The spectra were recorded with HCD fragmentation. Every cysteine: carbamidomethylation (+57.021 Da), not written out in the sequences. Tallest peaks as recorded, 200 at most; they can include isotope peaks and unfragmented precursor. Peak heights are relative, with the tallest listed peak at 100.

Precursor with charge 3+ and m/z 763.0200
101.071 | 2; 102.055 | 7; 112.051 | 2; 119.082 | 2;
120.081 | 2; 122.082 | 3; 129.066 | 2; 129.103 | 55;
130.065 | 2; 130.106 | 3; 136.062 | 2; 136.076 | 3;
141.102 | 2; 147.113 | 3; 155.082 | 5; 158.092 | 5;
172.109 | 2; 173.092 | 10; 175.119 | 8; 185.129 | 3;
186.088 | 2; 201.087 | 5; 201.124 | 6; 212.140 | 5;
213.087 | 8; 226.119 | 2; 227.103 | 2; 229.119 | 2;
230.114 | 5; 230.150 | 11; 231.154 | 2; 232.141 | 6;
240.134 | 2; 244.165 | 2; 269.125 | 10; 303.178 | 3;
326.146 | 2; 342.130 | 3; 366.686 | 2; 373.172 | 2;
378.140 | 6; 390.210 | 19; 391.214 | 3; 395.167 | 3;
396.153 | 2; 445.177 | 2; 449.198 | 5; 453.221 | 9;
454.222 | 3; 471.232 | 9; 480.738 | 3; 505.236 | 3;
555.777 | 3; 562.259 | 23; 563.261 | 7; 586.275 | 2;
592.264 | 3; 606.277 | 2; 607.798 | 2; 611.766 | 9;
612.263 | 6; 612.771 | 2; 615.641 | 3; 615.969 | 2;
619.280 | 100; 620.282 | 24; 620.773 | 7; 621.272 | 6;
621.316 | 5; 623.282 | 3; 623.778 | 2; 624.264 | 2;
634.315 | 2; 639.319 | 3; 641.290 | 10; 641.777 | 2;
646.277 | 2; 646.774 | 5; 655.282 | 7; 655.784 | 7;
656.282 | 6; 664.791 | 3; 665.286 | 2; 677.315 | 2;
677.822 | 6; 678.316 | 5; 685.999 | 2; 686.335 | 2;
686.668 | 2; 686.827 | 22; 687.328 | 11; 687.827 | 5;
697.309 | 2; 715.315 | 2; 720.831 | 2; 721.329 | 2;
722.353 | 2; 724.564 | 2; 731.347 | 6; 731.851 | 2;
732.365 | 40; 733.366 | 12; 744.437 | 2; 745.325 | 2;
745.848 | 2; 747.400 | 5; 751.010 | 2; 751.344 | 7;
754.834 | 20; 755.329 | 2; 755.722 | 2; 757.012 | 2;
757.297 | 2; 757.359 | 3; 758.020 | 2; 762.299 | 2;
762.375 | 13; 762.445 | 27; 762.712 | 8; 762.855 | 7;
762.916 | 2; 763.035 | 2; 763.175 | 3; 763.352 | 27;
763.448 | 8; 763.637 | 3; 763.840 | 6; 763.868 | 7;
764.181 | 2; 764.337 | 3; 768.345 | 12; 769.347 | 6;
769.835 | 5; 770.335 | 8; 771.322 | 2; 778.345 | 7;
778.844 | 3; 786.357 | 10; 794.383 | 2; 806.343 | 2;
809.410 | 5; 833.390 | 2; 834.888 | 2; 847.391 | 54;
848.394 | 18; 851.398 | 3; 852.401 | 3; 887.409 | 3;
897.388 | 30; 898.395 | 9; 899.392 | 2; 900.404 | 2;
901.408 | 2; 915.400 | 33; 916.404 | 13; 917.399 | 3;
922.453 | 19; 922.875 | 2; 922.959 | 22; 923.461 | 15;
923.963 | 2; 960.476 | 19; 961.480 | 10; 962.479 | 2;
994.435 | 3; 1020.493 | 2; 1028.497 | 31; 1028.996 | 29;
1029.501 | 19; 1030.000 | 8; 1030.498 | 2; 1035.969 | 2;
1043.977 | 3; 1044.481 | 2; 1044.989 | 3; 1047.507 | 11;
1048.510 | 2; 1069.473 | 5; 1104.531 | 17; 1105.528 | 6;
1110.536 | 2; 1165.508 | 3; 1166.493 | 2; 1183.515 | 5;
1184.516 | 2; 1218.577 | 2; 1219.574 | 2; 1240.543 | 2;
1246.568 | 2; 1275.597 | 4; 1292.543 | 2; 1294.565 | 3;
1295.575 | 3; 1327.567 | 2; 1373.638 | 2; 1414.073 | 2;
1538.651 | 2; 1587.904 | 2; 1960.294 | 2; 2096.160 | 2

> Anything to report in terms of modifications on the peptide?
Yes, oxidation on M8.

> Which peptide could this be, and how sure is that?
EAGGRPAM[Oxidation]EPGNGSLDLGGDSAGR
Match confidence: 0.99

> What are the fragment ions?
| m/z | ion |
|---|---|
| 175.119 | y1 |
| 232.141 | y2 |
| 303.178 | y3 |
| 390.210 | y4 |
| 505.236 | y5 |
| 562.259 | y6 |
| 619.280 | y7 |
| 732.365 | y8 |
| 366.686 | y8^2 |
| 847.391 | y9 |
| 960.476 | y10 |
| 480.738 | y10^2 |
| 1047.507 | y11 |
| 1104.531 | y12 |
| 1218.577 | y13 |
| 1275.597 | y14 |
| 686.827 | y15^2 |
| 751.344 | y16^2 |
| 677.315 | y21^3 |
| 1043.977 | y22^2 |
| 201.087 | b2 |
| 471.232 | b5 |
| 639.319 | b7 |
| 786.357 | b8 |
| 915.400 | b9 |
| 1069.473 | b11 |
| 1183.515 | b12 |
| 592.264 | b12^2 |
| 1240.543 | b13 |
| 620.773 | b13^2 |
| 1327.567 | b14 |
| 720.831 | b15^2 |
| 778.345 | b16^2 |
| 834.888 | b17^2 |
| 158.092 | y1-NH3 |
| 677.822 | y15-H2O^2 |
| 453.221 | b5-H2O |
| 621.316 | b7-H2O |
| 768.345 | b8-H2O |
| 851.398 | b9-CH4SO |
| 897.388 | b9-H2O |
| 449.198 | b9-H2O^2 |
| 994.435 | b10-H2O |
| 1165.508 | b12-H2O |
| 1166.493 | b12-NH3 |
| 611.766 | b13-H2O^2 |
| 655.282 | b14-H2O^2 |
| 1538.651 | b16-NH3 |
| 769.835 | b16-NH3^2 |
| 102.055 | a1 |
| 173.092 | a2 |
| 230.114 | a3 |
| 887.409 | a9 |
| 757.012 | precursor-H2O^3 |
| 101.071 | int AG-CO |
| 129.066 | int AG |
| 155.082 | int PG |
| 186.088 | int AGG |
| 201.124 | int SL |
| 227.103 | int EP |
| 229.119 | int LD |
| 269.125 | int PGN |
| 326.146 | int PGNG |
| 373.172 | int GSLD |
| 445.177 | int PAM[Oxidation]E |
| 391.214 | y4 M+1 |
| 454.222 | b5-H2O M+1 |
| 563.261 | y6 M+1 |
| 612.263 | b13-H2O^2 M+1 |
| 620.282 | y7 M+1 |
| 621.272 | b13^2 M+1 |
| 655.784 | b14-H2O^2 M+1 |
| 656.282 | b14-H2O^2 M+2 |
| 687.328 | y15^2 M+1 |
| 687.827 | y15^2 M+2 |
| 721.329 | b15^2 M+1 |
| 733.366 | y8 M+1 |
| 769.347 | b8-H2O M+1 |
| 770.335 | b16-NH3^2 M+1 |
| 778.844 | b16^2 M+1 |
| 848.394 | y9 M+1 |
| 852.401 | b9-CH4SO M+1 |
| 898.395 | b9-H2O M+1 |
| 899.392 | b9-H2O M+2 |
| 916.404 | b9 M+1 |
| 917.399 | b9 M+2 |
| 961.480 | y10 M+1 |
| 962.479 | y10 M+2 |
| 1044.481 | y22^2 M+1 |
| 1044.989 | y22^2 M+2 |
| 1048.510 | y11 M+1 |
| 1105.528 | y12 M+1 |
| 1184.516 | b12 M+1 |
| 1219.574 | y13 M+1 |